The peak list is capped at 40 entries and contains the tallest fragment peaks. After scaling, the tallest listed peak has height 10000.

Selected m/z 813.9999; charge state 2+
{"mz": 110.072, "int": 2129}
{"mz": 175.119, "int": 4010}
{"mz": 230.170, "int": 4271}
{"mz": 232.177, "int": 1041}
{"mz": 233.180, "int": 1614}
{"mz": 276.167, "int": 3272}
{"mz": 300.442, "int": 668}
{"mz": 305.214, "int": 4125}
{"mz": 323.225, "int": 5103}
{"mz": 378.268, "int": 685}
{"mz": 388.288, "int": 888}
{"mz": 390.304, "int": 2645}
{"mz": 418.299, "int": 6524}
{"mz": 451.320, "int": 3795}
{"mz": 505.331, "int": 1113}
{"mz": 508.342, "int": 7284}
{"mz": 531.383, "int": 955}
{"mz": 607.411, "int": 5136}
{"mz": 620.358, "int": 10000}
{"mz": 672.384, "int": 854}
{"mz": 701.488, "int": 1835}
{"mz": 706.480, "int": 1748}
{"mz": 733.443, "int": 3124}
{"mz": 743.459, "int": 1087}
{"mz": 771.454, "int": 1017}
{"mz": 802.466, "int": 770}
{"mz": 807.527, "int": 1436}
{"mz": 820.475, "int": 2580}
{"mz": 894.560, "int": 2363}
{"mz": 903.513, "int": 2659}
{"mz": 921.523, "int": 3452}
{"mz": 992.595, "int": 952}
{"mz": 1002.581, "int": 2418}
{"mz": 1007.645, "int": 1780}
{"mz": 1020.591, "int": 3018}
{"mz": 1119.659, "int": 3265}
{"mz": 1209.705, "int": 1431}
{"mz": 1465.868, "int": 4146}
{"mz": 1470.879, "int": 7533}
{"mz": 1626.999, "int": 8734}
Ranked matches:
1) [TMTpro]-LSDISTVVGK[TMTpro] (prob. 99%)
PTMs: a TMTpro tag on the N-terminus and a TMTpro tag on K10
Formula: C60[13C]14H129N13[15N]4O22
Theoretical neutral mass: 1625.9849 Da
Protein: Titin (TTN, Q8WZ42)
Location: 8425-8434
Residues whose order the peaks leave open: none
Marked peaks: 305.214 whole tag | 390.304 a1 | 418.299 b1 | 451.320 y1 | 505.331 b2 | 508.342 y2 | 607.411 y3 | 620.358 b3 | 706.480 y4 | 733.443 b4 | 802.466 b5-H2O | 807.527 y5 | 820.475 b5 | 894.560 y6 | 903.513 b6-H2O | 921.523 b6 | 992.595 a7 | 1002.581 b7-H2O | 1007.645 y7 | 1020.591 b7 | 1119.659 b8 | 1209.705 y9 | 1626.999 p

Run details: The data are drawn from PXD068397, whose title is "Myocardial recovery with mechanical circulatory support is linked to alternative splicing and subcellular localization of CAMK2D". The biological material was derived from Homo sapiens. enzyme=trypsin. Spectra from Q Exactive HF-X. Processing: isotope clusters collapsed and converted to charge 1; other peaks left as measured.